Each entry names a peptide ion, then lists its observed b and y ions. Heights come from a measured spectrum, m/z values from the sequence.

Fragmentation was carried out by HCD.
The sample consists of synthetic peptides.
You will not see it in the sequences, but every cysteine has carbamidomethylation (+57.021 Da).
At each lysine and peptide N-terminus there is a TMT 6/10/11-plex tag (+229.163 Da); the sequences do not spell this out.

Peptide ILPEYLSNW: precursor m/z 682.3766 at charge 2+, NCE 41
1045.613=2 [b_7]
958.581=5 [b_6]
845.497=40 [b_5]
682.434=100 [b_4]
553.391=4 [b_3]
456.338=92 [b_2]
343.254=62 [b_1]
319.140=4 [y_2]
205.097=9 [y_1]

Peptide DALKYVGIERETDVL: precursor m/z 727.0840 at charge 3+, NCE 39
1293.668=22 [y_11]
1130.605=20 [y_10]
1031.537=44 [y_9]
975.041=18 [b_13^2+]
918.027=24 [y_14^2+]
825.967=16 [y_12^2+]
732.389=26 [y_6]
724.432=54 [b_9^2+]
659.910=46 [b_8^2+]
603.368=96 [b_7^2+]
574.858=58 [b_6^2+]
529.318=28 [b_3]
525.323=78 [b_5^2+]
443.792=70 [b_4^2+]
416.234=40 [b_2]
346.197=12 [y_3]
345.197=100 [b_1]
231.170=18 [y_2]
132.102=14 [y_1]

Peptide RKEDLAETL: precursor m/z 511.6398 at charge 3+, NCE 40
987.599=2 [b_4]
701.409=4 [b_8^2+]
650.885=47 [b_7^2+]
586.364=30 [b_6^2+]
574.324=5 [y_8^2+]
550.845=29 [b_5^2+]
494.303=100 [b_4^2+]
436.790=7 [b_3^2+]
386.271=4 [b_1]
233.150=21 [y_2]
132.102=29 [y_1]

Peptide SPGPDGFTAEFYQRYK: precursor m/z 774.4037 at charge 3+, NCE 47
1434.758=2 [y_9]
1333.710=4 [y_8]
1262.673=3 [y_7]
1188.573=2 [b_10]
1133.630=5 [y_6]
988.494=2 [b_8]
986.562=3 [y_5]
887.446=5 [b_7]
823.499=2 [y_4]
819.927=4 [y_11^2+]
740.378=30 [b_6]
717.883=2 [y_9^2+]
695.440=3 [y_3]
683.356=27 [b_5]
667.359=2 [y_8^2+]
567.319=7 [y_6^2+]
539.339=41 [y_2]
471.276=47 [b_3]
414.255=2 [b_2]
376.276=61 [y_1]
317.202=100 [b_1]